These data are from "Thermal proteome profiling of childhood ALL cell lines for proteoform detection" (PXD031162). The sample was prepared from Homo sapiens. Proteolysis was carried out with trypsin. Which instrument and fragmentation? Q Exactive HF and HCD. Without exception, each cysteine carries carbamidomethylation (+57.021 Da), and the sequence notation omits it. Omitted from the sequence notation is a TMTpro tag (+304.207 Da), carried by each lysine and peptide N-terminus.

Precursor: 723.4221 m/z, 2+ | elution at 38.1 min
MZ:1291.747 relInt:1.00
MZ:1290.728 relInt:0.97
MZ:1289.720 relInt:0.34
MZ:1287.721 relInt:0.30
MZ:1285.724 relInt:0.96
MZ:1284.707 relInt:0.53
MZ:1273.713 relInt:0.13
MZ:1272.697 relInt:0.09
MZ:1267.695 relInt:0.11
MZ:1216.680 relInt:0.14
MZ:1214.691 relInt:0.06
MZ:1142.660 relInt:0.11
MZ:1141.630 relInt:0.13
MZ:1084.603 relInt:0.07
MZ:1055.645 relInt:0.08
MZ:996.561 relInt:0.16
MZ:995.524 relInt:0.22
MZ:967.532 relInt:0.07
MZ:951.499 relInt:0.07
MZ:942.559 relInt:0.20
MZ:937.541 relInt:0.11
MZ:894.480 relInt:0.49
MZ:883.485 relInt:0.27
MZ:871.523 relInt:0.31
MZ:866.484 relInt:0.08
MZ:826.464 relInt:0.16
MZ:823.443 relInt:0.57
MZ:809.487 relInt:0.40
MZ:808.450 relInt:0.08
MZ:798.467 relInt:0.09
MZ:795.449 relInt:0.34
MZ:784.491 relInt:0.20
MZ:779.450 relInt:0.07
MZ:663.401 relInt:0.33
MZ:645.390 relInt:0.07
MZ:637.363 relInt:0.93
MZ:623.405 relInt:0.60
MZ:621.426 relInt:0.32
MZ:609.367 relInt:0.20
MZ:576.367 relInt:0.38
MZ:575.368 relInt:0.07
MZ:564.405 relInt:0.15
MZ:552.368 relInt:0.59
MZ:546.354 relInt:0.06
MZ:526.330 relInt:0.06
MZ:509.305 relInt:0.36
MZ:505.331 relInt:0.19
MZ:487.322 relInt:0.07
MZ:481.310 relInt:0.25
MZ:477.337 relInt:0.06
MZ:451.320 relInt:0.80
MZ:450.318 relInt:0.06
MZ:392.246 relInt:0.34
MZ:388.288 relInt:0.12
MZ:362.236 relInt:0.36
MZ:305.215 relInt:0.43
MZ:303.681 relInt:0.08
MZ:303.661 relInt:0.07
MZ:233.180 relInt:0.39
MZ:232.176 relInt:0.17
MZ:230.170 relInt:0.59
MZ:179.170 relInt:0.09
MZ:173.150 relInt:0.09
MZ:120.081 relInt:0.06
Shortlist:
#1 GFQWATK | 99%
Mods: only the fixed ones
Chemical formula: C56[13C]14H106N12[15N]4O16
Precursor mass error: -1.9 ppm
Share of listed intensity explained: 40%
Source protein: Elongation factor 2 (EEF2, P13639)
Residues: 682-688
Neutral mass: 1444.830 Da
Order not shown by the fragments: none
Matched peaks: 451.320 y1; 552.368 y2; 623.405 y3; 809.487 y4; 937.541 y5; 1084.603 y6; 362.236 b1; 509.305 b2; 637.363 b3; 823.443 b4; 894.480 b5; 995.524 b6; 481.310 a2; 609.367 a3; 795.449 a4; 866.484 a5; 967.532 a6; 120.081 imm F; 305.215 tag ion